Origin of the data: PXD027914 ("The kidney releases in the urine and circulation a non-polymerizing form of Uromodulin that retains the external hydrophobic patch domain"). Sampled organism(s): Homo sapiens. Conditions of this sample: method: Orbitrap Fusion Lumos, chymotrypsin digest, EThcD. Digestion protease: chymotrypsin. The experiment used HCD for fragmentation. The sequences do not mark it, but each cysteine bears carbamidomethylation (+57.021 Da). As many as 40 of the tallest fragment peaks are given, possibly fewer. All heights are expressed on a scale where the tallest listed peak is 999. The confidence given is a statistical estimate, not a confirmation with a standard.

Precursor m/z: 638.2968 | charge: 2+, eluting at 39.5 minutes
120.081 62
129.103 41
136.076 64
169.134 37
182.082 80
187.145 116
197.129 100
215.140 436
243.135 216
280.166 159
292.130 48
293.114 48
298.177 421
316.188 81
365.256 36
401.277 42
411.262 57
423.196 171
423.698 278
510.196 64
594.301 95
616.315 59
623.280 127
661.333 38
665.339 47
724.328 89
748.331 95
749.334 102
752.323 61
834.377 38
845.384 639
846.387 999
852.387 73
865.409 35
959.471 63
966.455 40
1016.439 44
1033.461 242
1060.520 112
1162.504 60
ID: LEGEDAHLTQY (prob. 0.99)
Modified residues: none; Elemental formula: C55H82N14O21; Calculated mass: 1274.5779 Da; Mass error: +0.9 ppm; Share of listed intensity explained: 27%; Bonds covered: 7 of 10; Source protein: Keratin, type I cytoskeletal 17 (KRT17, Q04695); Protein's organism: Homo sapiens; Neutral mass: 1274.579 Da; Residues whose order the peaks leave open: G3-A6
Fragment matches: 136.076 -> Y immonium; 182.082 -> y1; 215.140 -> a2; 243.135 -> b2; 292.130 -> y2-H2O; 293.114 -> y2-NH3; 661.333 -> y5; 724.328 -> a7; 752.323 -> b7; 865.409 -> b8; 966.455 -> b9; 1016.439 -> y9-NH3; 1033.461 -> y9; 1162.504 -> y10